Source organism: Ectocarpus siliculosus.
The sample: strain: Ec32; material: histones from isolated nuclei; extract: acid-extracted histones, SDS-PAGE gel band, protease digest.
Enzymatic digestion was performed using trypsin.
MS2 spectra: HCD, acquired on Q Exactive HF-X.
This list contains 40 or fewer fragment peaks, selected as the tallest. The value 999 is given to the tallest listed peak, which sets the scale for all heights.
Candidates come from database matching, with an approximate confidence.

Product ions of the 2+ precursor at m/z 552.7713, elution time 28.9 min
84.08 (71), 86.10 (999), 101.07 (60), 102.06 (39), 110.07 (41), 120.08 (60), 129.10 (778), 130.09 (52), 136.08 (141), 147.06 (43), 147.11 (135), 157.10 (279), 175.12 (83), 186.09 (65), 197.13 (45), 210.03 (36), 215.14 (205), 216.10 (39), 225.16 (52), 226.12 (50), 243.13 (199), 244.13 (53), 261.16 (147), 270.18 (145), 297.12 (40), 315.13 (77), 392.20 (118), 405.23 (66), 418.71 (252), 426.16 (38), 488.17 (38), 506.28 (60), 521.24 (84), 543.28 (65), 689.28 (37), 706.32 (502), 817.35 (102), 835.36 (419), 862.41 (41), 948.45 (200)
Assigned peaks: 84.08: immonium K-NH3, 86.10: immonium L/I, 101.07: immonium Q, 102.06: immonium E, 129.10: a2, 130.09: y1-NH3, 147.11: y1, 157.10: b2, 186.09: int(GQ), 215.14: int(IE-CO), 243.13: int(IE), 244.13: y2-NH3, 261.16: y2, 270.18: b3, 297.12: int(EGQ-H2O), 315.13: int(EGQ), 392.20: y3, 521.24: y4, 706.32: y6, 817.35: y7-H2O, 835.36: y7, 948.45: y8
Proposed peptides:
1. GVIEGQEMNK (firm)
Modified residues: none
Molecular formula: C45H77N13O17S
Theoretical neutral mass: 1103.5281 Da
Error: -0.1 ppm
Matched intensity: 80%
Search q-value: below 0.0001
Protein: PSII 6.1 kDa protein (Esi_0476_0011, D7G2H7)
Location: 118-127
Neutral mass: 1103.528 Da